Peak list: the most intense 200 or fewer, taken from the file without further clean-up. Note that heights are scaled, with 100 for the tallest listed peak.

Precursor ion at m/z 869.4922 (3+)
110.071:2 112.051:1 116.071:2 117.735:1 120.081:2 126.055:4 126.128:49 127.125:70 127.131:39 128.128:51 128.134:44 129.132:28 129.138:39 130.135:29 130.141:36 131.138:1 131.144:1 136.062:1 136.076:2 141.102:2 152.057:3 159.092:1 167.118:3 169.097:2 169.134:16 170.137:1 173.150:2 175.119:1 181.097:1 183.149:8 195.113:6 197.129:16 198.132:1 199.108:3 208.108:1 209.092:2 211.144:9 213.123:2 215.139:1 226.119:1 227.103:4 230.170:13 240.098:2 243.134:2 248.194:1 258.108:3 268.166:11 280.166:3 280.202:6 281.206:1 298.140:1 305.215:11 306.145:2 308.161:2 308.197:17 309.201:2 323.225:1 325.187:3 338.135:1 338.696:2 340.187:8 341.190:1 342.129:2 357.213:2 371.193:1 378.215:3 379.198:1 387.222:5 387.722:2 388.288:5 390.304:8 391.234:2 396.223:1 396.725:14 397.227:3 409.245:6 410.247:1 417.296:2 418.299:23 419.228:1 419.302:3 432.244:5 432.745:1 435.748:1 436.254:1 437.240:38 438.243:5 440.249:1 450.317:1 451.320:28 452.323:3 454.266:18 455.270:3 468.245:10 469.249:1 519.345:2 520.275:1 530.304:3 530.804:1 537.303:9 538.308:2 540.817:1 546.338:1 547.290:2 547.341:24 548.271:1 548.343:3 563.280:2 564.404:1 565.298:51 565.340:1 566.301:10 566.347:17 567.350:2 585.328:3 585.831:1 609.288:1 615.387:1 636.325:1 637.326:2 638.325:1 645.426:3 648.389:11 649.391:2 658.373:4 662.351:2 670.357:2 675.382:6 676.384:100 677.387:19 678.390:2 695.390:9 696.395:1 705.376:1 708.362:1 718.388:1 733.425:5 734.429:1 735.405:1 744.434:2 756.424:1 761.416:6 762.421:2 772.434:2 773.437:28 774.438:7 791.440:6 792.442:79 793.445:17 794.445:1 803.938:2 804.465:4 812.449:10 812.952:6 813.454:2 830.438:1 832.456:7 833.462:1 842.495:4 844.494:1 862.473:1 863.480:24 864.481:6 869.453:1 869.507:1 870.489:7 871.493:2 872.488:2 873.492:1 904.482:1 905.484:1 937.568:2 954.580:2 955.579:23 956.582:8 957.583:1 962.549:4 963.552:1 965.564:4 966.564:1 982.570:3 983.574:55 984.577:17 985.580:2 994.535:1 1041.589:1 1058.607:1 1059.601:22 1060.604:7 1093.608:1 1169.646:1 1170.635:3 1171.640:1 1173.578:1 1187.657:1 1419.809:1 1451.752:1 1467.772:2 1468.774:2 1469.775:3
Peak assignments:
| m/z | ion |
|---|---|
| 451.320 | y1 |
| 566.347 | y2 |
| 695.390 | y3 |
| 792.442 | y4 |
| 396.725 | y4²⁺ |
| 863.480 | y5 |
| 432.244 | y5²⁺ |
| 962.549 | y6 |
| 1059.601 | y7 |
| 530.304 | y7²⁺ |
| 1187.657 | y8 |
| 812.449 | y12²⁺ |
| 418.299 | b1 |
| 547.341 | b2 |
| 676.384 | b3 |
| 773.437 | b4 |
| 983.574 | b6 |
| 1419.809 | b10 |
| 1041.589 | y7-H2O |
| 1169.646 | y8-H2O |
| 1170.635 | y8-NH3 |
| 585.328 | y8-H2O²⁺ |
| 803.938 | y12-NH3²⁺ |
| 658.373 | b3-H2O |
| 965.564 | b6-H2O |
| 390.304 | a1 |
| 519.345 | a2 |
| 648.389 | a3 |
| 955.579 | a6 |
| 141.102 | int AP-CO |
| 167.118 | int PP-CO |
| 169.097 | int AP |
| 169.134 | int PV-CO |
| 183.149 | int PI-CO |
| 195.113 | int PP |
| 197.129 | int PV |
| 199.108 | int EP-CO |
| 209.092 | int EP-H2O |
| 211.144 | int PI |
| 215.139 | int LE-CO |
| 226.119 | int QP |
| 227.103 | int EP |
| 240.098 | int EQ-H2O |
| 243.134 | int LE |
| 258.108 | int EQ |
| 268.166 | int PVA |
| 298.140 | int APE |
| 308.197 | int PPI |
| 325.187 | int QPV |
| 340.187 | int PLE |
| 342.129 | int PED |
| 371.193 | int LEQ |
| 396.223 | int QPVA |
| 437.240 | int EPPI |
| 468.245 | int PLEQ |
| 565.298 | int PPLEQ |
| 609.288 | int PVAPED |
| 615.387 | int PPIPPL |
| 662.351 | int PPLEQP |
| 305.215 | intact tag |
| 126.128 | reporter |
| 127.125 | reporter |
| 127.131 | reporter |
| 128.128 | reporter |
| 128.134 | reporter |
| 129.132 | reporter |
| 129.138 | reporter |
| 130.135 | reporter |
| 130.141 | reporter |
| 131.138 | reporter |
| 131.144 | reporter |
| 170.137 | int PV-CO 13C |
| 198.132 | int PV 13C |
| 309.201 | int PPI 13C |
| 341.190 | int PLE 13C |
| 397.227 | y4²⁺ 13C |
| 419.302 | b1 13C |
| 432.745 | y5²⁺ 13C |
| 438.243 | int EPPI 13C |
| 452.323 | y1 13C |
| 469.249 | int PLEQ 13C |
| 530.804 | y7²⁺ 13C |
| 548.343 | b2 13C |
| 566.301 | int PPLEQ 13C |
| 567.350 | y2 13C |
| 585.831 | y8-H2O²⁺ 13C |
| 649.391 | a3 13C |
| 677.387 | b3 13C |
| 678.390 | b3 13C2 |
| 696.395 | y3 13C |
| 774.438 | b4 13C |
| 793.445 | y4 13C |
| 794.445 | y4 13C2 |
| 812.952 | y12²⁺ 13C |
| 813.454 | y12²⁺ 13C2 |
| 864.481 | y5 13C |
| 956.582 | a6 13C |
| 957.583 | a6 13C2 |
| 963.552 | y6 13C |
| 966.564 | b6-H2O 13C |
| 984.577 | b6 13C |
| 985.580 | b6 13C2 |
| 1060.604 | y7 13C |
| 1171.640 | y8-NH3 13C |
Suggested sequence: [TMTpro]-IEEPPIPPLEQPVAPEDK[TMTpro], probability 0.99
Modifications: a TMTpro tag on the N-terminus and a TMTpro tag on K18
Chemical formula: C107[13C]14H194N22[15N]4O36
Calculated mass: 2605.4500 Da
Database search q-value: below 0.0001
Species: Homo sapiens
Precursor neutral mass: 2605.455 Da
Order not shown by the fragments: P5-I6, P7-E10

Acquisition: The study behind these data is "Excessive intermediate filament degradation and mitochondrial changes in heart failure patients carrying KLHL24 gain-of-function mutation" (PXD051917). Species sampled: Homo sapiens. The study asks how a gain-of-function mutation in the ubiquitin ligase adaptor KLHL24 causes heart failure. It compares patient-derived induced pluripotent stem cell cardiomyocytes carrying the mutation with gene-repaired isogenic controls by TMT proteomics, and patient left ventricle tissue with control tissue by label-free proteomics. Digested with trypsin. For these measurements the instrument was Orbitrap Exploris 480 and fragmentation was done by HCD.